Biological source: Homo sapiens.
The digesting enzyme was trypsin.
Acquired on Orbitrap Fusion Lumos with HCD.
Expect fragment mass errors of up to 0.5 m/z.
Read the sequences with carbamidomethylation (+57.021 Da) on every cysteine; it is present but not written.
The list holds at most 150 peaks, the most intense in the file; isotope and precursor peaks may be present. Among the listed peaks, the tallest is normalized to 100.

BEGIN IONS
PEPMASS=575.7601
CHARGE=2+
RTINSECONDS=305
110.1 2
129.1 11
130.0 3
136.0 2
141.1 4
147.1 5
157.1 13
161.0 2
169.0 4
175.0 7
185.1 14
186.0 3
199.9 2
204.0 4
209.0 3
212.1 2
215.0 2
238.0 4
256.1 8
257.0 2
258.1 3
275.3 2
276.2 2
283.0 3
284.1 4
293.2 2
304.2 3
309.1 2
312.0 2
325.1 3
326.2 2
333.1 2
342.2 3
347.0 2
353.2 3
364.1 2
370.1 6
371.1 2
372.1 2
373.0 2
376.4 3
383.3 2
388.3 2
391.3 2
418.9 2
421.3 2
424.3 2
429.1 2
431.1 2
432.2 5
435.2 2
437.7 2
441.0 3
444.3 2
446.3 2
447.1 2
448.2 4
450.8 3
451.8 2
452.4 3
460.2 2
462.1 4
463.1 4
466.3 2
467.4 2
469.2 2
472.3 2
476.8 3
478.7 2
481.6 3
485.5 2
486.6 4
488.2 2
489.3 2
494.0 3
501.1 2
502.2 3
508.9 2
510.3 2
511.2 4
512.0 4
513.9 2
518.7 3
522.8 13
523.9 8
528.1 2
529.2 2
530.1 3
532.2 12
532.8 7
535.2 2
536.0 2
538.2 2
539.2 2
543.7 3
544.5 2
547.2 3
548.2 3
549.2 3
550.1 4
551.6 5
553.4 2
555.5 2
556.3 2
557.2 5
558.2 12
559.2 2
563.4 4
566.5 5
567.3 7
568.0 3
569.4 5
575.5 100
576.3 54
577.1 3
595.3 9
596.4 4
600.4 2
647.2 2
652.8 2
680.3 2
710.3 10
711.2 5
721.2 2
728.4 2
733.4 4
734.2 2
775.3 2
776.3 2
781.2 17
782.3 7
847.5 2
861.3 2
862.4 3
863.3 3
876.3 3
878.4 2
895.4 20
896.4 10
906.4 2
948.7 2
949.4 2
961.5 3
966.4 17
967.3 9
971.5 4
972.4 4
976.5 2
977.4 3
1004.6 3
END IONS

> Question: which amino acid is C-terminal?
R = arginine.

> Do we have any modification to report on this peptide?
No, none to report.

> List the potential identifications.
SPANADYQER (prob. 99%)

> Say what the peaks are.
m/z 136.0: immonium Y
m/z 157.1: a2
m/z 175.0: y1
m/z 185.1: b2
m/z 256.1: b3
m/z 304.2: y2
m/z 342.2: a4
m/z 370.1: b4
m/z 371.1: b4 isotope
m/z 432.2: y3
m/z 532.2: y9^2+
m/z 538.2: b6-H2O
m/z 539.2: b6-NH3
m/z 556.3: b6
m/z 595.3: y4
m/z 596.4: y4 isotope
m/z 710.3: y5
m/z 711.2: y5 isotope
m/z 781.2: y6
m/z 782.3: y6 isotope
m/z 895.4: y7
m/z 896.4: y7 isotope
m/z 966.4: y8
m/z 967.3: y8 isotope

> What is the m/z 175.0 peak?
The ion at m/z 175.0 is y1, corresponding to the last residue (R), charge 1+.